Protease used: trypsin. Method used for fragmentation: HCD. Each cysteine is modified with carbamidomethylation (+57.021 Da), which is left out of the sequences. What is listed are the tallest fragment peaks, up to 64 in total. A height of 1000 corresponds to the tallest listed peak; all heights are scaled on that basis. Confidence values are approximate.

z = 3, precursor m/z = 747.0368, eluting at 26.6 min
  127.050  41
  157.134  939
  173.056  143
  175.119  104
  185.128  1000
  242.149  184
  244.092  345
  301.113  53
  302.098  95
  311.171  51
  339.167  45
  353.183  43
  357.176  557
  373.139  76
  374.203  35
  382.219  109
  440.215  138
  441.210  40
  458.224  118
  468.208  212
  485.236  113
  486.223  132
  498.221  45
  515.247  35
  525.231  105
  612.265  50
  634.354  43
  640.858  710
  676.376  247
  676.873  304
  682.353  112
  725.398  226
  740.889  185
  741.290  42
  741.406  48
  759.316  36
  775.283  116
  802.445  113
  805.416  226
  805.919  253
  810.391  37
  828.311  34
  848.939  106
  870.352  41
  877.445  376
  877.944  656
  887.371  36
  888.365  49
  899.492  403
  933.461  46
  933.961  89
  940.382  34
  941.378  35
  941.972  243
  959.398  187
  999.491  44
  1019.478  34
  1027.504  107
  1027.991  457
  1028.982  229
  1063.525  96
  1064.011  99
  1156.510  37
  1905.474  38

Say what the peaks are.
175.119 (y1), 634.354 (y6), 802.445 (y8), 899.492 (y9), 640.858 (y12++), 676.376 (y13++), 740.889 (y14++), 805.416 (y15++), 848.939 (y16++), 877.445 (y17++), 941.972 (y18++), 999.491 (y19++), 1027.991 (y20++), 1063.525 (y21++), 185.128 (b2), 242.149 (b3), 357.176 (b4), 486.223 (b5), 759.316 (b8), 888.365 (b9), 959.398 (b10), 933.461 (y18-NH3++), 1019.478 (y20-NH3++), 339.167 (b4-H2O), 468.208 (b5-H2O), 525.231 (b6-H2O), 612.265 (b7-H2O), 870.352 (b9-H2O), 941.378 (b10-H2O), 157.134 (a2), 458.224 (a5), 173.056 (internal GD), 244.092 (internal AGD), 302.098 (internal GDQ[Deamidated]), 353.183 (internal PPAS), 373.139 (internal AGDQ[Deamidated]), 382.219 (internal PQR), 440.215 (internal PPASS), 515.247 (internal PASSAT), 676.873 (y13++ iso1), 805.919 (y15++ iso1), 877.944 (y17++ iso1), 933.961 (y18-NH3++ iso1)

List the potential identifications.
LAGDQ[Deamidated]GSEEAPQRPPASSATLR
Estimated confidence: almost certain
Runners-up: none

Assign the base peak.
m/z 185.128 corresponds to b2, i.e. the first 2 residues (LA), charge 1+.

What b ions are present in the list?
b2, b3, b4, b5, b8, b9 and b10.

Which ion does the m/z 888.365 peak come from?
The signal at m/z 888.365 corresponds to b9, namely the first 9 residues (LAGDQGSEE), charge 1+.